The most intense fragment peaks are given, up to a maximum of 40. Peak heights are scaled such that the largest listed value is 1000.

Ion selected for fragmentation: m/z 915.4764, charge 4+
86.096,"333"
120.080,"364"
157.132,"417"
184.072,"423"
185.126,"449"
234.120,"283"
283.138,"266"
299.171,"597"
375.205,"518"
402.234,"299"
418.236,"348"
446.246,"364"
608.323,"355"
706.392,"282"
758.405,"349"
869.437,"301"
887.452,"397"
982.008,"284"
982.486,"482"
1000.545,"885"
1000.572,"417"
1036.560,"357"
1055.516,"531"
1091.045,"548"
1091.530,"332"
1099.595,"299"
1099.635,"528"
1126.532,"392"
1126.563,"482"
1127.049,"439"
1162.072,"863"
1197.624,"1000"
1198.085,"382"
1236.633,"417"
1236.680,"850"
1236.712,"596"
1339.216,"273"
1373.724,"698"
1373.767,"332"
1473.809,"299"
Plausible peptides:
#1 ALNFLFYLALVAAAAFSGWC[+57.0215]VHHVLEEVQQVR - 90%
Modified residues: carbamidomethylation on C20; Calculated monoisotopic mass: 3657.8919 Da; Error: -4.2 ppm; Bonds covered: 15 of 31; Source protein: Cytoskeleton-associated protein 4 (CKAP4, Q07065); Position in protein: 107-138; Measured neutral mass: 3657.876 Da; Order taken from the database: A1-L2, L5-F6, Y7-A9, L10-A12, F16-V21, E27-R32
Identified fragments: 1000.55 = y8 | 1162.07 = y20 2+ | 1236.68 = y10 | 1373.72 = y11 | 299.17 = b3 | 1091.05 = y18 2+ | 1055.52 = y17 2+ | 375.21 = internal-LNF | 1126.56 = y19 2+ | 185.13 = b2 | 157.13 = a2 | 887.45 = y7 | 120.08 = immonium F | 446.25 = b4 | 1036.56 = b9-NH3 | 758.41 = y6 | 86.10 = immonium L/I | 869.44 = y23 3+ | 1099.60 = y9 | 706.39 = b6

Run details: Taxonomy: Homo sapiens. Cleavage enzyme: trypsin. Mass spectrometer: TripleTOF 5600.